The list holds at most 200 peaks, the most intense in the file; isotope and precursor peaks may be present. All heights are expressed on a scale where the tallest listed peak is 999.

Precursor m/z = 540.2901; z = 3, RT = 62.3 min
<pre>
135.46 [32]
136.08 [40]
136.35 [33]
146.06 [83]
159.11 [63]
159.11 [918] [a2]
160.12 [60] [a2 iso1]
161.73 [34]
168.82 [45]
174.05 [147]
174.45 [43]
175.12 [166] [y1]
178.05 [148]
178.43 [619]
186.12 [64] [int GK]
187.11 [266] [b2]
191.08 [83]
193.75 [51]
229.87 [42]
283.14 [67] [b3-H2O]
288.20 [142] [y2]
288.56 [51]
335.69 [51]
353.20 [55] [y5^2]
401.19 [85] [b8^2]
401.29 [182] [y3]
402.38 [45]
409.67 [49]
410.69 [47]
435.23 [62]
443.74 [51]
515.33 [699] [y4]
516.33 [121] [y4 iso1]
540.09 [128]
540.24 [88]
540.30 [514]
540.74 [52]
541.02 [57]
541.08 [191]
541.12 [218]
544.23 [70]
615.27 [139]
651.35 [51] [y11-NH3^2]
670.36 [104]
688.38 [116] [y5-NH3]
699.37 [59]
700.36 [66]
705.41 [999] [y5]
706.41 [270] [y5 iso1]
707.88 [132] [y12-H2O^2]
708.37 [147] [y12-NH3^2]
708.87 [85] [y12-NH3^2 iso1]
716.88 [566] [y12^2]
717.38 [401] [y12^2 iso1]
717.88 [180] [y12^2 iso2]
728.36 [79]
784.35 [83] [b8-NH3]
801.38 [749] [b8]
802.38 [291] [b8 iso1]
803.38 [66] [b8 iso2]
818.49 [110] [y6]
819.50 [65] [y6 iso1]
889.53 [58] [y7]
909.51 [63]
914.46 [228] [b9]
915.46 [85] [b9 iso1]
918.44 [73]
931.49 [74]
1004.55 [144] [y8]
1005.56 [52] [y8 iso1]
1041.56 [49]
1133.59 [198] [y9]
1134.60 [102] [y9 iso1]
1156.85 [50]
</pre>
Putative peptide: SVNGKEDAIW(kyn)NLLR (prob. 0.90)
Modifications: oxidation to kynurenine on W10; Molecular formula: C70H115N21O23; Calculated mass: 1617.8475 Da; Intensity explained: 67%; Cleavages seen: 10 of 13; Organism: Homo sapiens; Order not fixed by the main ion series: S1-V2, N3-K5

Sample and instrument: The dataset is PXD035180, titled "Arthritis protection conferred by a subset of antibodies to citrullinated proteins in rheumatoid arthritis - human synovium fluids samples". Derived from Homo sapiens. The protease here was trypsin. MS/MS on Orbitrap Fusion Lumos, fragmentation by HCD.